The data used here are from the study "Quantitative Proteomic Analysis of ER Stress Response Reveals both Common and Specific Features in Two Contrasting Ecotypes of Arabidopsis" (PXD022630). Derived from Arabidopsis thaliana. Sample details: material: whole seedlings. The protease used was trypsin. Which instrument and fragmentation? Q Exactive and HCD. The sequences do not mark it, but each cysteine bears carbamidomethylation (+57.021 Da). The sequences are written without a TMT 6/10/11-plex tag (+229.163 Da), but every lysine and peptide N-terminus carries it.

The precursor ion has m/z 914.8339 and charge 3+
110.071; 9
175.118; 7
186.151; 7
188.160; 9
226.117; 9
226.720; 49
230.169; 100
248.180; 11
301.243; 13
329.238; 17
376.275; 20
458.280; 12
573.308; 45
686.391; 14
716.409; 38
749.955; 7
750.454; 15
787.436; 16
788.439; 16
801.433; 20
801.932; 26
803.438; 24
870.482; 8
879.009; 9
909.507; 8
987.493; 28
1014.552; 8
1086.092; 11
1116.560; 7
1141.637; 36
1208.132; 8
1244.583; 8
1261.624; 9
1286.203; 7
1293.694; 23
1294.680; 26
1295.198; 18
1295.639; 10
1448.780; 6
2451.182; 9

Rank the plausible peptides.
VEDLWDEQKPQLSPNEK - 99%

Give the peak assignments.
{"tag ion": 230.169, "a1": 301.243, "b1": 329.238, "y1": 376.275, "b2": 458.280, "b3": 573.308, "b4": 686.391, "y4": 716.409, "y9^2+": 749.955, "b9^2+": 801.433, "b9^2+ isotope": 801.932, "y5": 803.438, "b6": 987.493, "b7": 1116.560, "y8": 1141.637, "b8": 1244.583}

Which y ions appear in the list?
y1, y4, y5, y8 and y9.

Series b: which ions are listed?
b1, b2, b3, b4, b6, b7, b8 and b9.

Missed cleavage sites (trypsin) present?
Count: 0.

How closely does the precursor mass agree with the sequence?
The mass error is -1.7 ppm, as the calculated m/z is 914.8354.